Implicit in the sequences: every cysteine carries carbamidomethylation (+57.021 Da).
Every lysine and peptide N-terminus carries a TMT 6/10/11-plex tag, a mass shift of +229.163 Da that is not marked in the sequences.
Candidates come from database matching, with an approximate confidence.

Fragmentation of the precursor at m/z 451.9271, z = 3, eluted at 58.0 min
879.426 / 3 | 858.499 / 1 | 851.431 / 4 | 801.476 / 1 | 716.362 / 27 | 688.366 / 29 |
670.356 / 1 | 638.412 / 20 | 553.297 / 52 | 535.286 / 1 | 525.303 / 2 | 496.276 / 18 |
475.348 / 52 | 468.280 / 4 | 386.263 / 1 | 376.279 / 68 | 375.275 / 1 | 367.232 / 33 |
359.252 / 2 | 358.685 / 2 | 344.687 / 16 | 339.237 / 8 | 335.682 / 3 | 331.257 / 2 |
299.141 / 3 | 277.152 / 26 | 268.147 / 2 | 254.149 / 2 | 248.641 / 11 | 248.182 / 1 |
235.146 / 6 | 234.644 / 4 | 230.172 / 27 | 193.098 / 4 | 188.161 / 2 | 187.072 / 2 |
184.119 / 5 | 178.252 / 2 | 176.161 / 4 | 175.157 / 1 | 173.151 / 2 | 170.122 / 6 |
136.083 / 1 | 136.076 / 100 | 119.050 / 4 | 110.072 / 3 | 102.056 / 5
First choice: HEGYYVK (99%)
Mods: only the fixed ones; Molecular formula: C58[13C]8H98N12[15N]2O16; Calculated monoisotopic mass: 1352.7494 Da; Cleavages seen: 6 of 6; Protein's organism: Desulfitobacterium hafniense; Precursor neutral mass: 1352.759 Da; Order not fixed by the main ion series: none
Assignments:
102.056,E immonium
110.072,H immonium
136.076,Y immonium
184.119,b1++
187.072,int EG
230.172,intact tag
248.641,b2++
268.147,b3-H2O++
277.152,b3++
339.237,a1
358.685,b4++
359.252,y1-NH3
367.232,b1
376.279,y1
468.280,a2
475.348,y2
496.276,b2
525.303,a3
535.286,b3-H2O
553.297,b3
638.412,y3
688.366,a4
716.362,b4
801.476,y4
851.431,a5
858.499,y5
879.426,b5

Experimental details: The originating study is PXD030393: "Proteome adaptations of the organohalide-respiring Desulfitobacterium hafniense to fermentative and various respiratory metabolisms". Source species: Desulfitobacterium hafniense DCB-2. The sample: strain: DCB-2; material: cells; extract: OFF-Gel peptide fraction; fraction: 09. Digestion of the proteins employed trypsin. MS/MS on Orbitrap Fusion Lumos, fragmentation by HCD.